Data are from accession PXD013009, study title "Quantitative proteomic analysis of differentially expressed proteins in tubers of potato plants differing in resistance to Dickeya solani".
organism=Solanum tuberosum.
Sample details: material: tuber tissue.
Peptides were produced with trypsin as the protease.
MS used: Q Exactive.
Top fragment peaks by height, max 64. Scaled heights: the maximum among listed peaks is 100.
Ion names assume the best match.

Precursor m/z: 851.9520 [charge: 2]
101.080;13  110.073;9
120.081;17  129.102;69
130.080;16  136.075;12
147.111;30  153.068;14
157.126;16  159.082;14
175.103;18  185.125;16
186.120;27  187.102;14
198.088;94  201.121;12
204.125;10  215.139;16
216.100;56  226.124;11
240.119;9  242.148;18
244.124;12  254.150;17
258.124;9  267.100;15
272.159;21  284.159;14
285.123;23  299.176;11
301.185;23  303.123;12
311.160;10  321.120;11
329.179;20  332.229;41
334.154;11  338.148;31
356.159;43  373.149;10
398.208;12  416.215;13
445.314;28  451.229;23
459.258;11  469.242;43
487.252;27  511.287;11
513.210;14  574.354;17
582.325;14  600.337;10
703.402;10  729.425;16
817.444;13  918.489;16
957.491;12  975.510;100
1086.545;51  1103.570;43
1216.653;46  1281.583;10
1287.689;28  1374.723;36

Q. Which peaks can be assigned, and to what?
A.
| m/z | ion |
|---|---|
| 147.111 | y1 +K |
| 332.229 | y3 +GK |
| 445.314 | y4 +I |
| 574.354 | y5 +E |
| 703.402 | y6 +E |
| 817.444 | y7 +N |
| 918.489 | y8 +T |
| 975.510 | y9 +G |
| 1103.570 | y10 +Q |
| 1216.653 | y11 +L |
| 1287.689 | y12 +A |
| 1374.723 | y13 +S |
| 216.100 | b3 +GSA |
| 329.179 | b4 +L |
| 416.215 | b5 +S |
| 487.252 | b6 +A |
| 600.337 | b7 +L |
| 129.102 | y1-H2O |
| 451.229 | y8-NH3++ |
| 957.491 | y9-H2O |
| 1086.545 | y10-NH3 |
| 198.088 | b3-H2O |
| 398.208 | b5-H2O |
| 469.242 | b6-H2O |
| 582.325 | b7-H2O |
| 301.185 | a4 |
| 459.258 | a6 |
| 201.121 | int. LS |
| 242.148 | int. LQ |
| 254.150 | int. SAL-H2O |
| 272.159 | int. SAL |

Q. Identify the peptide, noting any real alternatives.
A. GSALSALQGTNEEIGKK [secure]

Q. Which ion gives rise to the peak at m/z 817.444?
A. m/z: 817.444 | Ion: y7 | Description: the last 7 residues (NEEIGKK), charge 1+